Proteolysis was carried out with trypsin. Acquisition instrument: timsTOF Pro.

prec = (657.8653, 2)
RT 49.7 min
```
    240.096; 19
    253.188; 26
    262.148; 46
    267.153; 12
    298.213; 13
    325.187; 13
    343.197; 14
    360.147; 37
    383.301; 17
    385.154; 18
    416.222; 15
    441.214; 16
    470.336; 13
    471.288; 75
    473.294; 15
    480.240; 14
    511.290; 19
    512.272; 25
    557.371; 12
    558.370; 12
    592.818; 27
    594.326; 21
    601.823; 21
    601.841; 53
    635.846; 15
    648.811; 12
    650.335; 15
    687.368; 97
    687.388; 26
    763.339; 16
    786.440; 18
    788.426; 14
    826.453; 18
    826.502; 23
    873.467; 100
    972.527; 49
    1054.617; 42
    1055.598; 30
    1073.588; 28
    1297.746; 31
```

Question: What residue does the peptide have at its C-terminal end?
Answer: Lysine (K)

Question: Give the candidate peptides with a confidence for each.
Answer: LQTVSVSEPVQK
Match confidence: secure

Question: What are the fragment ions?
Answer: 471.288 y4; 687.368 y6; 786.440 y7; 873.467 y8; 972.527 y9; 1073.588 y10; 343.197 b3; 592.818 y11-NH3^2; 325.187 b3-H2O; 511.290 b5-H2O; 512.272 b5-NH3

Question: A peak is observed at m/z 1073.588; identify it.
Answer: The m/z 1073.588 peak is y10, meaning the last 10 residues (TVSVSEPVQK), charge 1+.

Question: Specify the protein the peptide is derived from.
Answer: Probable electron transfer flavoprotein subunit beta (SPAC1805.02c, Q9UTH2), residues 221 to 232.